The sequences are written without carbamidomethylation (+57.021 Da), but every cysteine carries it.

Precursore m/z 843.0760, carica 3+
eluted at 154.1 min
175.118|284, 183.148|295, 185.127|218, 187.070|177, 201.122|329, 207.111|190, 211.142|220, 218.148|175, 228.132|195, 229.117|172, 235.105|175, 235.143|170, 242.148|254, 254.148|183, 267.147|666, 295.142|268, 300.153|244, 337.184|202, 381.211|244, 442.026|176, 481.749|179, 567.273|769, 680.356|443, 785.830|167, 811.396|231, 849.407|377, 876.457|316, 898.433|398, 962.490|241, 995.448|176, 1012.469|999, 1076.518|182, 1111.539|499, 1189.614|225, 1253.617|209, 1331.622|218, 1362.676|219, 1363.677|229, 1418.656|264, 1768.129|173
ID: FFEGPVTAIFSGYVNSMLGEYAK 0.99
Molecular formula: C119H171N25O34S
Calculated monoisotopic mass: 2526.2141 Da
Mass error: -3.1 ppm
Intensity explained: 68%
Bond coverage: 14 of 22
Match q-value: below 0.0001
Protein's organism: Sparus aurata
Annotation:
- 185.127: internal AI
- 187.070: internal EG
- 201.122: y2-17
- 207.111: internal FS-28
- 218.148: y2
- 235.105: internal FS
- 254.148: internal GPV
- 267.147: a2
- 295.142: b2
- 300.153: internal LGE
- 381.211: y3
- 567.273: y5
- 680.356: y6
- 811.396: y7
- 849.407: b8
- 898.433: y8
- 962.490: b9
- 995.448: y9-17
- 1012.469: y9
- 1111.539: y10
- 1253.617: b12
- 1331.622: y12
- 1418.656: y13

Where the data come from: Organism(s): Sparus aurata. Recorded for this sample: material: skin mucus; treatment: hypoxia. The protein sample was treated with trypsin for digestion. Acquisition instrument: Q Exactive.